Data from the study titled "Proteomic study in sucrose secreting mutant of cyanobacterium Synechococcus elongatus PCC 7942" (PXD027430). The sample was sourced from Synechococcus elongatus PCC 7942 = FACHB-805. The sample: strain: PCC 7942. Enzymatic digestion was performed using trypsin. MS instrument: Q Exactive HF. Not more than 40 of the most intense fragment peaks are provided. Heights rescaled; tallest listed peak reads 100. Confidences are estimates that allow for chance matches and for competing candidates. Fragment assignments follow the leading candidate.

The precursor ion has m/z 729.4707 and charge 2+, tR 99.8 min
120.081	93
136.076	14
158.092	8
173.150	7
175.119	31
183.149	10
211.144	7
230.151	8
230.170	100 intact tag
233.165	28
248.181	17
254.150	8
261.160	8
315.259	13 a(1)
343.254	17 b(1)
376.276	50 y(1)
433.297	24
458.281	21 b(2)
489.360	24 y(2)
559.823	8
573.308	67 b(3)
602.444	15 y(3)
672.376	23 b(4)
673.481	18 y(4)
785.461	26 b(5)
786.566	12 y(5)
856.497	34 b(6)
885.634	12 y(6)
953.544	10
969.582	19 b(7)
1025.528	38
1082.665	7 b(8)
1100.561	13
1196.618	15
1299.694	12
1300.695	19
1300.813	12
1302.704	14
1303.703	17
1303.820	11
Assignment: [TMT6plex]-LDDVLALLK[TMT6plex]
Confidence: 99%
Chemical formula: C62[13C]8H122N12[15N]2O18
Mass error: -0.1 ppm
Cleavages seen: 8 of 8
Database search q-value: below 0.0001
Protein: Tryptophan synthase alpha chain (trpA, Q31R76)
Protein's organism: Synechococcus elongatus
Measured neutral mass: 1456.927 Da
Stretches of unproven order: none